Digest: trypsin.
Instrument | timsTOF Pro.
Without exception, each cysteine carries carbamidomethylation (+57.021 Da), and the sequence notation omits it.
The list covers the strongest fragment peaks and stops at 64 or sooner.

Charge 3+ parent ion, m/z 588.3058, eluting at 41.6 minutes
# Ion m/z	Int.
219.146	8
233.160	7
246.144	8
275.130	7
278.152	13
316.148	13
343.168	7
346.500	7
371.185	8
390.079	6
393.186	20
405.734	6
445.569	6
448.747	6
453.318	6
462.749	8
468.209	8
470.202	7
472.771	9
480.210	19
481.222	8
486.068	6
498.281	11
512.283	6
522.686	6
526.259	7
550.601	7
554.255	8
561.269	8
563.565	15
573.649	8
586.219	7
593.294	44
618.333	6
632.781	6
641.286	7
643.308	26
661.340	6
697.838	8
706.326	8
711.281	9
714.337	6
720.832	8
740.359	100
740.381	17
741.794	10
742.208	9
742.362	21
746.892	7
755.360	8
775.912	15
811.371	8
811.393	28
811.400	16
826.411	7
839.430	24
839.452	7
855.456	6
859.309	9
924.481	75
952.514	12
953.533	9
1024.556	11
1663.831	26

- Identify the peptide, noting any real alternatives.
  VDGGDKAPALVFLSDMK
Match confidence: secure, 99%

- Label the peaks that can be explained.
  278.152 (y(2)), 393.186 (y(3)), 480.210 (y(4)), 593.294 (y(5)), 839.430 (y(7)), 952.514 (y(8)), 1663.831 (y(16)), 643.308 (b(7)), 740.359 (b(8)), 811.393 (b(9)), 924.481 (b(10)), 462.749 (b(10)²⁺), 512.283 (b(11)²⁺), 554.255 (b(6)-H2O), 316.148 (int(LSD))

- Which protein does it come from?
  glutathione-specific gamma-glutamylcyclotransferase (CCNA_02303, A0A0H3CAC2), residues 104 to 120.